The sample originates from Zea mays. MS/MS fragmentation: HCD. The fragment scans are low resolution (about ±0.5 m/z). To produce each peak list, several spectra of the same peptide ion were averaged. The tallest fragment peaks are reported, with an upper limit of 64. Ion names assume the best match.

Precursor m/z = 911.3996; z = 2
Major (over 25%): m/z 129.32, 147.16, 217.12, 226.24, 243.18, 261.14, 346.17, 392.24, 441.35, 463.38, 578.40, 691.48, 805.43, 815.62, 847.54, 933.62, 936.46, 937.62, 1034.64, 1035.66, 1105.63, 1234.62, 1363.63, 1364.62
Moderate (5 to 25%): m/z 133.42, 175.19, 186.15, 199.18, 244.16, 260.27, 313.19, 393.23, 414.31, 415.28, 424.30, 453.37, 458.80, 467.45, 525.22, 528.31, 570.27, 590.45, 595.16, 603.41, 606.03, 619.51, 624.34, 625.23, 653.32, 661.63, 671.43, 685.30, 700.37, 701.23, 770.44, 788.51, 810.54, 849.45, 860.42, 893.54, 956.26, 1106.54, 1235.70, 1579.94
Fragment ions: y1-H2O+ 129.32, y1+ 147.16, b3-NH3+ 226.24, b3+ 243.18, y2+ 261.14, b4-NH3+ 313.19, y3+ 392.24, b5-H2O+ 441.35, y4+ 463.38, y8++ 467.45, b6-H2O+ 570.27, y5+ 578.40, y6+ 691.48, b7-NH3+ 700.37, b8-H2O+ 770.44, b8+ or y7-NH3+ 788.51, y7+ 805.43, y8+ 933.62, y9+ 1034.64, y9+ isotope 1035.66, y10+ 1105.63, y10+ isotope 1106.54, y11+ 1234.62, y11+ isotope 1235.70, y12+ 1363.63, y12+ isotope 1364.62, y14+ 1579.94
Likeliest peptide: GGQSEEEATQNLDAMNK
Chance of being right: 0.99
Theoretical neutral mass: 1820.7847 Da
Intensity explained: 56%
Bond coverage: 13 of 16